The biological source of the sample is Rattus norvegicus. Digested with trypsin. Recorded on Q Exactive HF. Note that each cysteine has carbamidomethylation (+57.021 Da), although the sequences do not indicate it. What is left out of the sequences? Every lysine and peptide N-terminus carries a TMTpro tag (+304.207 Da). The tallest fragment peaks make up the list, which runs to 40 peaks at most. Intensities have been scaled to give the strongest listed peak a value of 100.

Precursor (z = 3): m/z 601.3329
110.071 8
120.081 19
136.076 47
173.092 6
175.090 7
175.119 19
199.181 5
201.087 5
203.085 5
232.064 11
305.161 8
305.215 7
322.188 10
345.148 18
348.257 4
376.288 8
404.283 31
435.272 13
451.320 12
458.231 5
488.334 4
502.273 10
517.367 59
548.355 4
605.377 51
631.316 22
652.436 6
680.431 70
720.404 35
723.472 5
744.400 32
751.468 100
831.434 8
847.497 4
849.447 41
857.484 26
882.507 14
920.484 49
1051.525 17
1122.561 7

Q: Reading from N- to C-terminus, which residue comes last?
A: Residue: arginine (R).

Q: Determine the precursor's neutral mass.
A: Subtract 1.00728 from the m/z and multiply the result by 3: 1800.977 Da.

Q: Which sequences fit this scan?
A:
1. VIYAMAEDGLLFR 0.99

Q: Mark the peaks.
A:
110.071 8 ?
120.081 19 imm F
136.076 47 imm Y
173.092 6 int AE-CO
175.090 7 int AM-CO
175.119 19 y1
199.181 5 ?
201.087 5 int AE
203.085 5 int AM
232.064 11 ?
305.161 8 y2-NH3
305.215 7 intact tag
322.188 10 y2
345.148 18 ?
348.257 4 ?
376.288 8 a1
404.283 31 b1
435.272 13 y3
451.320 12 ?
458.231 5 ?
488.334 4 ?
502.273 10 ?
517.367 59 b2
548.355 4 y4
605.377 51 y5
631.316 22 ?
652.436 6 a3
680.431 70 b3
720.404 35 y6
723.472 5 a4
744.400 32 ?
751.468 100 b4
831.434 8 y7-H2O
847.497 4 ?
849.447 41 y7
857.484 26 ?
882.507 14 b5
920.484 49 y8
1051.525 17 y9
1122.561 7 y10

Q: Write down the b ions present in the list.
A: b1, b2, b3, b4 and b5.

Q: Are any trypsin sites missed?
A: None present.

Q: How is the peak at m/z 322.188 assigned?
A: Ion y2 is the peak at m/z 322.188: the last 2 residues (FR), charge 1+.